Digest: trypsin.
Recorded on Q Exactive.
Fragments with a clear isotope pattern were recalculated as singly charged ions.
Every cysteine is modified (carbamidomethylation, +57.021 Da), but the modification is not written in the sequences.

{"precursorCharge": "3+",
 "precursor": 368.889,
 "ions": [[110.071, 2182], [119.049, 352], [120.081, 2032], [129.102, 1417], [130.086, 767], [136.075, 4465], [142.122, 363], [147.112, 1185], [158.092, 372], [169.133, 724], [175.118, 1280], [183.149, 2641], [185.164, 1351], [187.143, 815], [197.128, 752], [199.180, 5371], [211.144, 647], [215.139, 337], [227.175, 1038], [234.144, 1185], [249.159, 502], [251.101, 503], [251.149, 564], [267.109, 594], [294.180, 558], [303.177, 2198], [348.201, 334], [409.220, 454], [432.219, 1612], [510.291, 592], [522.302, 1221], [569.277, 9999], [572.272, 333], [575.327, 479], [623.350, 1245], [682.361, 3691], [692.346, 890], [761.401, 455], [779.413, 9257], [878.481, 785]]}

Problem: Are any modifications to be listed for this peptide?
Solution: No reportable modification.

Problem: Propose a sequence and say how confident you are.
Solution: {"LIVPLHEQR": "high"}

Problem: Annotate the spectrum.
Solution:
- H immonium, 110.071
- y1-NH3, 158.092
- VP-CO internal, 169.133
- y1, 175.118
- PL-CO internal, 183.149
- VP internal, 197.128
- a2, 199.180
- PL internal, 211.144
- b2, 227.175
- LH internal, 251.149
- HE internal, 267.109
- y2, 303.177
- PLH internal, 348.201
- y3, 432.219
- y4, 569.277
- y5, 682.361
- y6-H2O, 761.401
- y6, 779.413
- y7, 878.481

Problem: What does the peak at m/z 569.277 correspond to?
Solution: The peak at m/z 569.277 is y4: the last 4 residues (HEQR), charge 1+.